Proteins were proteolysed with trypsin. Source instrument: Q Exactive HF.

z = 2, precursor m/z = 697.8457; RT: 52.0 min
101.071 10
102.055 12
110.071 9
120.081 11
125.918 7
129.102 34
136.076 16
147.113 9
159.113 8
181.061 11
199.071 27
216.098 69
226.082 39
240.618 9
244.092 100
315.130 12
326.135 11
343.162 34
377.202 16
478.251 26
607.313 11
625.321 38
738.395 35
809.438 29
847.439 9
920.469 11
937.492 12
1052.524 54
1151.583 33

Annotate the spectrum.
101.071: Q immonium, 102.055: E immonium, 120.081: F immonium, 129.102: y(1)-H2O, 147.113: y(1), 216.098: a(2), 226.082: b(2)-H2O, 244.092: b(2), 315.130: internal-DQA, 326.135: b(3)-NH3, 343.162: b(3), 377.202: y(3), 478.251: y(4), 607.313: y(5)-H2O, 625.321: y(5), 738.395: y(6), 809.438: y(7), 920.469: y(8)-NH3, 937.492: y(8), 1052.524: y(9), 1151.583: y(10)

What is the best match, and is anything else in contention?
1. NEVDQAIFTTEK (99%)

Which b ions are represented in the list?
b2 and b3.

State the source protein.
Chaperone protein DnaK (dnaK, O06942), residues 507 to 518.